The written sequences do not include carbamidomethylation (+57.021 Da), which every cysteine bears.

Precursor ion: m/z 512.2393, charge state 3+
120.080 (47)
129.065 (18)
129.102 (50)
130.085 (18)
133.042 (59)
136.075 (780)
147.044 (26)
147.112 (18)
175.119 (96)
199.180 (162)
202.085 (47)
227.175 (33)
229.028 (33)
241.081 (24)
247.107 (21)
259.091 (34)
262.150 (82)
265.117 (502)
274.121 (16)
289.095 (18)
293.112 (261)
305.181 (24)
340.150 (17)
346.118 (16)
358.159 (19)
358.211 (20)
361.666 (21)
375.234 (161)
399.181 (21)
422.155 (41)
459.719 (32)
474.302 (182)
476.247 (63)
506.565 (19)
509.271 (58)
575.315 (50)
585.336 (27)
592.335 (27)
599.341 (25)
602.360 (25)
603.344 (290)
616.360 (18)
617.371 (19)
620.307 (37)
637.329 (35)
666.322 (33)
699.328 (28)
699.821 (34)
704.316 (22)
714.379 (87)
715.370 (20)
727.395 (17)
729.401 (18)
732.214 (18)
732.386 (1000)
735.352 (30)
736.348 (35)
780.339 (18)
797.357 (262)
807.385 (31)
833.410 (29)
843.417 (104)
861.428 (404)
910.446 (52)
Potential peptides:
* HDREPSFNETFR - very likely, 90%
Formula: C66H95N21O22; Theoretical neutral mass: 1533.6961 Da; Explained intensity: 5%; Bond coverage: 4 of 11
Assignments: imm. F (120.08), y1+ (175.12), b6++ (361.67), p-NH3+++ (506.57), y5+ (666.32), y11++ (699.33), b6-H2O+ (704.32)
Looks chimeric with: IICQGFTGK (2+, m/z 512.27): y1+ (147.11), b2+ (227.18), y3+ (305.18), y5+ (509.27), y6+ (637.33), y7+ (797.36), y8+ (910.45)

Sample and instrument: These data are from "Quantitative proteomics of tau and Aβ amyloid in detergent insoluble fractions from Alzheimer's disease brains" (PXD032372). Species: Homo sapiens. Conditions of this sample: material: frontal cortex; clinical group: Alzheimer's disease. For digestion, trypsin was used. Fragmentation: HCD; instrument: Orbitrap Eclipse.